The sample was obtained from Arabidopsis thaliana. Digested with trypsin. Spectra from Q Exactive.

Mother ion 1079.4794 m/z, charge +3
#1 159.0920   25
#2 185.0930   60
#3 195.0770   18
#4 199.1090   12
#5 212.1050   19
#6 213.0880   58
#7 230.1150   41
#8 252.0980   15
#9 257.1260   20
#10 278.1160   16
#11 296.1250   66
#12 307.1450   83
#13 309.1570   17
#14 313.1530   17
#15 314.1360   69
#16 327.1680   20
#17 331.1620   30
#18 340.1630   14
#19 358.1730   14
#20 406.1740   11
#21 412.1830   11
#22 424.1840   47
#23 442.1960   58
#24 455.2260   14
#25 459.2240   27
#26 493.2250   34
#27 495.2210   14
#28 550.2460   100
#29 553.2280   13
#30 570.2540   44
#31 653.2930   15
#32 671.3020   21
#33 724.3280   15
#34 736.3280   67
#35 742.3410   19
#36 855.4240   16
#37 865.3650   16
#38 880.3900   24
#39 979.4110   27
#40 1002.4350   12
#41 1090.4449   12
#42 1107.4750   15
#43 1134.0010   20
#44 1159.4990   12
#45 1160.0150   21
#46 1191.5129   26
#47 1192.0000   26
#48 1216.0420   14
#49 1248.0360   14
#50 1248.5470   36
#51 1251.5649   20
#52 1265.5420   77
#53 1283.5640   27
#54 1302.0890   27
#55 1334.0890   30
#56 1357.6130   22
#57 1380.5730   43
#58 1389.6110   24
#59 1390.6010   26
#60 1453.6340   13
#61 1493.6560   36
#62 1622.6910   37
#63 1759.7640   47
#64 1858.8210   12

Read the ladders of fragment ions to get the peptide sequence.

Converting the precursor at m/z 1079.4794 (3+) to neutral mass gives 3235.416 Da.

y series, read from the C-terminus, starting from water plus a proton (19.018):
y2 307.1450: +288.1272 = a gap, perhaps C(+57.02) + K
y3 493.2250: +186.0800 = W
y4 550.2460: +57.0210 = G
y5 736.3280: +186.0820 = W
y6 865.3650: +129.0370 = E
y7 979.4110: +114.0460 = N
y8 1107.4750: +128.0640 = Q
y10 1265.5420: +158.0670 = a gap, perhaps A + S, or G + T
y11 1380.5730: +115.0310 = D
y12 1493.6560: +113.0830 = L/I
y13 1622.6910: +129.0350 = E
y14 1759.7640: +137.0730 = H
y15 1858.8210: +99.0570 = V
Remainder from the last y ion to MH+: 1377.60 = an unread stretch

From the N-terminus, the b series, with one proton (1.007) as its origin:
b2 213.0880: +212.0807 = a gap, perhaps D + P
b3 314.1360: +101.0480 = T
b4 442.1960: +128.0600 = Q
b5 570.2540: +128.0580 = Q
b6 671.3020: +101.0480 = T
b7 742.3410: +71.0390 = A
b8 855.4240: +113.0830 = L/I

b 855.4240 plus y 1858.8210 differs from the neutral mass plus two protons by 523.19 = an unread stretch

What the steps support is (212.0807 Da)TQQTAL(523.19 Da)VHELD(158.0670 Da)QNEWGW(288.1272 Da); they leave the rest open. Read L as L or I.

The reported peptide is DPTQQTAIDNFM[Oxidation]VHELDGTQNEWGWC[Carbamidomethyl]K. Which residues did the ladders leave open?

The gap of 212.0807 is DP, calculated 212.080.
The gap of 523.19 is DNFM[Oxidation], calculated 523.174.
The gap of 158.0670 is GT, calculated 158.069.
The gap of 288.1272 is C[Carbamidomethyl]K, calculated 288.126.
The peptide's calculated mass is 3235.398 Da.

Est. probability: 99%
Interpreted peaks:
159.0920 Imm-W
185.0930 a2
195.0770 b2-H2O
199.1090 internal PT
212.1050 internal TQ-H2O
213.0880 b2
230.1150 internal TQ
257.1260 internal QQ
296.1250 b3-H2O
307.1450 y2
309.1570 internal PTQ-H2O
314.1360 b3
327.1680 internal PTQ
340.1630 internal TQQ-H2O
358.1730 internal TQQ
424.1840 b4-H2O
442.1960 b4
455.2260 internal PTQQ
459.2240 internal TQQT
493.2250 y3
495.2210 internal HELD
550.2460 y4
553.2280 b5-NH3
570.2540 b5
653.2930 b6-H2O
671.3020 b6
724.3280 b7-H2O
736.3280 y5
742.3410 b7
855.4240 b8
865.3650 y6
880.3900 y14++
979.4110 y7
1090.4449 y8-NH3
1107.4750 y8
1134.0010 y18++
1159.4990 y19-CH4SO++
1191.5129 y19++
1216.0420 y20-CH4SO++
1248.0360 y20++
1248.5470 y20++ isotope
1251.5649 y21-CH4SO++
1265.5420 y10
1283.5640 y21++
1302.0890 y22-CH4SO++
1334.0890 y22++
1380.5730 y11
1389.6110 y23-NH3++
1453.6340 y24-NH3++
1493.6560 y12
1622.6910 y13
1759.7640 y14
1858.8210 y15